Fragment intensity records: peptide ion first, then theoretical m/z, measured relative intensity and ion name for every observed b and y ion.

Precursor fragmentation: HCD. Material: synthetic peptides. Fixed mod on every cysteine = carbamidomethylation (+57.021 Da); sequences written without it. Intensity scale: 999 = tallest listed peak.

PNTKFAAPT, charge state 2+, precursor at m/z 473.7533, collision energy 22
849.446 ... 130 [y8]
735.404 ... 170 [y7]
730.388 ... 859 [b7]
659.351 ... 90 [b6]
634.356 ... 60 [y6]
588.314 ... 30 [b5]
506.261 ... 20 [y5]
441.246 ... 120 [b4]
414.224 ... 270 [b8++]
365.698 ... 30 [b7++]
313.151 ... 40 [b3]
288.155 ... 80 [y3]
217.118 ... 999 [y2]
212.103 ... 120 [b2]

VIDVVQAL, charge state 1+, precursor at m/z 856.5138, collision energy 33
725.419 ... 30 [b7]
654.382 ... 20 [b6]
526.324 ... 60 [b5]
427.255 ... 450 [b4]
331.198 ... 50 [y3]
328.187 ... 999 [b3]
213.160 ... 150 [b2]
203.139 ... 10 [y2]
132.102 ... 80 [y1]

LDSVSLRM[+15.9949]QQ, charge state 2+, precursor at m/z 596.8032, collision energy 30
1079.515 ... 150 [y9]
1046.530 ... 120 [b9]
964.488 ... 330 [y8]
918.471 ... 60 [b8]
877.456 ... 140 [y7]
778.388 ... 999 [y6]
771.436 ... 80 [b7]
691.356 ... 210 [y5]
578.271 ... 250 [y4]
502.251 ... 30 [b5]
482.748 ... 30 [y8++]
439.232 ... 30 [y7++]
415.219 ... 40 [b4]
389.697 ... 70 [y6++]
316.150 ... 430 [b3]
275.135 ... 70 [y2]
229.118 ... 460 [b2]
147.076 ... 819 [y1]